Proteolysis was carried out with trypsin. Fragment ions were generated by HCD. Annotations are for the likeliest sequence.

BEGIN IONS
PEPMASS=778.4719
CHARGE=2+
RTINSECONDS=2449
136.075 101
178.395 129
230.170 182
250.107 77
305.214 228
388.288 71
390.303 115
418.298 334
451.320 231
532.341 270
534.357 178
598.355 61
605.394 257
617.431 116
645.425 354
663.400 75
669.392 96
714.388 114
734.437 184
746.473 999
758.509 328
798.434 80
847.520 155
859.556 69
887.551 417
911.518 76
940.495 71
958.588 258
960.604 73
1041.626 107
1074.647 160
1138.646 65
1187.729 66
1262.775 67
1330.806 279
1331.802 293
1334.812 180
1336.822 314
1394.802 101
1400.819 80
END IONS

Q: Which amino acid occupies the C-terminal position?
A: Lysine, K.

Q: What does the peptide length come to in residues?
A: 8 residues.

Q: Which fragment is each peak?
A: 451.320 is y1+, 598.355 is y2+, 669.392 is y3+, 798.434 is y4+, 911.518 is y5+, 1138.646 is y7+, 418.298 is b1+, 532.341 is b2+, 645.425 is b3+, 758.509 is b4+, 887.551 is b5+, 958.588 is b6+, 534.357 is y2-CH4SO+, 605.394 is y3-CH4SO+, 734.437 is y4-CH4SO+, 847.520 is y5-CH4SO+, 960.604 is y6-CH4SO+, 1074.647 is y7-CH4SO+, 1041.626 is b7-CH4SO+, 390.303 is a1+, 617.431 is a3+, 859.556 is a5+, 746.473 is p-CH4SO++, 305.214 is whole tag

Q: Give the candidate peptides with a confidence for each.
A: {"[TMTpro]-LNLLEAM[Oxidation]K[TMTpro]": "99%"}

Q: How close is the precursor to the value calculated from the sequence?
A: Error -0.5 ppm vs. calculated m/z 778.4723.

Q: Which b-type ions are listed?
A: b1, b2, b3, b4, b5 and b6.

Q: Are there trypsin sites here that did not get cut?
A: No missed cleavages.

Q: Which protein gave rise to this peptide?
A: Eisosome protein 1 (EIS1, Q05050), residues 670 to 677.